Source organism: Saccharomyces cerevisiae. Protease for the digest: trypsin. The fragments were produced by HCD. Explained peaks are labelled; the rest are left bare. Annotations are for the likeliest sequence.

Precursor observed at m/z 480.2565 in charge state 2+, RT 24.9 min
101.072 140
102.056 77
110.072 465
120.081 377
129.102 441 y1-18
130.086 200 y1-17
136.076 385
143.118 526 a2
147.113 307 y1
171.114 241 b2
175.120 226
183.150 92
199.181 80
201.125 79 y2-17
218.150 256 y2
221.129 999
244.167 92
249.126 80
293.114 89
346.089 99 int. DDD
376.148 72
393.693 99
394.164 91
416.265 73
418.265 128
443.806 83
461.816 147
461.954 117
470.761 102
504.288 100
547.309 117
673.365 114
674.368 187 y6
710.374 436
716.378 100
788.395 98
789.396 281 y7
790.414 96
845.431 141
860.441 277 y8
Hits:
1. VADDDILAK | almost certain, 99%
Cleavages seen: 5 of 8
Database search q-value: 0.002
Source protein: Mitochondrial 15S rRNA processing factor CCM1 (CCM1, P48237)
Location: 144-152
Neutral mass: 958.498 Da